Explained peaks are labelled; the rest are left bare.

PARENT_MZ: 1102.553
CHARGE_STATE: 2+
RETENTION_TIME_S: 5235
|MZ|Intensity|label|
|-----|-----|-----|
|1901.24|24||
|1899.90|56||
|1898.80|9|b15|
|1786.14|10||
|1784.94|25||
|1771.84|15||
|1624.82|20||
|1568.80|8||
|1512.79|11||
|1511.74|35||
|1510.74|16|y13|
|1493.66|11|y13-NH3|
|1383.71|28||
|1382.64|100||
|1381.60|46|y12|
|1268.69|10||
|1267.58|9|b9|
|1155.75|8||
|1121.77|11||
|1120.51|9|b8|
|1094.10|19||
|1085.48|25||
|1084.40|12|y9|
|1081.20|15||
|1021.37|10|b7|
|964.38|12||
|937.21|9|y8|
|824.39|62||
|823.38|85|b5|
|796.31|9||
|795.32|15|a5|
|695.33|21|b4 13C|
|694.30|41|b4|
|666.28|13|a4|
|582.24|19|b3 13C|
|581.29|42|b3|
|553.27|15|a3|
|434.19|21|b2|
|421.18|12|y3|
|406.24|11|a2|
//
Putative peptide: [TMT6plex]-GFFIEPTVFSNVTDDMR 99%
Modifications: a TMT 6/10/11-plex tag on the N-terminus; Chemical formula: C97[13C]4H151N22[15N]O30S; Monoisotopic mass: 2203.0822 Da; Intensity explained: 46%; Bonds covered: 9 of 16; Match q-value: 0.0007; Protein: Retinal dehydrogenase 2 (ALDH1A2, O94788); Residues: 396-412; Organism: Homo sapiens; Neutral mass: 2203.091 Da

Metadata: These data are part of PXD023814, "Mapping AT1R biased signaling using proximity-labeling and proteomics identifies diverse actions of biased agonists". Organism(s): Homo sapiens. Peptides were generated by digestion with trypsin. Fragmentation: CID. Fragment tolerance: 0.5 m/z.